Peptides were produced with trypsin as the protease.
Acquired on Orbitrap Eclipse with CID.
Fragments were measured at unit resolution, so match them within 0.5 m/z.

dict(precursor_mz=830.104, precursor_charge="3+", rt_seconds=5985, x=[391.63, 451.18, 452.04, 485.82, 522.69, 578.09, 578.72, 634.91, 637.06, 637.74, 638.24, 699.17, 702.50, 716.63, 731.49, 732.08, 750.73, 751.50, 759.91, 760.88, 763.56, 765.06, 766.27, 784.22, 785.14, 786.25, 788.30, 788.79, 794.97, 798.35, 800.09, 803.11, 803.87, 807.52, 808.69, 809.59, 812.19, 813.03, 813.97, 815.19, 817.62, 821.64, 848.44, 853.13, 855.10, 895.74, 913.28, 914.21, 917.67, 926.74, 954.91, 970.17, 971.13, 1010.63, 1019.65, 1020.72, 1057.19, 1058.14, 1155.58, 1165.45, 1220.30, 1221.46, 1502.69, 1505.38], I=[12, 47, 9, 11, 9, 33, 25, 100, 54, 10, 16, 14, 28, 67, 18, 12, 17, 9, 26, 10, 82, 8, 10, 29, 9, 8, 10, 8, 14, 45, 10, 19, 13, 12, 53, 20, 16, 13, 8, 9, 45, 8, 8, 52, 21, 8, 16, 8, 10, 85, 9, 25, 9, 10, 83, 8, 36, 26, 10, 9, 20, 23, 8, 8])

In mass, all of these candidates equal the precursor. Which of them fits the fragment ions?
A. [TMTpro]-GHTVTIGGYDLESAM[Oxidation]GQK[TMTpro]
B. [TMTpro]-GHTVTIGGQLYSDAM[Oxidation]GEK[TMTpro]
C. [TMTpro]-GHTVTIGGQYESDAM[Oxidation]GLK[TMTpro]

Selected: B, [TMTpro]-GHTVTIGGQLYSDAM[Oxidation]GEK[TMTpro]. Matched b and y ions per candidate: 14 for A, 24 for B and 14 for C.

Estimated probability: 99%
Annotated peaks: b10^2 634.91; b15^2 926.74; b17^2 1019.65; b11^2 716.63; y3 637.06; b14^2 853.13; y1 451.18; b13^2 817.62; y7 1057.19; b9^2 578.09; y4 784.22; b12^2 or y11^2 759.91; y7 13C 1058.14; y6 970.17; y5 855.10; y8 1220.30; y10^2 731.49; b12-18^2 or y11-18^2 750.73; b6 913.28; b4 699.17; b7^2 or y6^2 485.82; b5 800.09; y12^2 788.30; y1 13C 452.04; b16^2 954.91; y4 13C 785.14; y6 13C 971.13; b6 13C 914.21; y14^2 895.74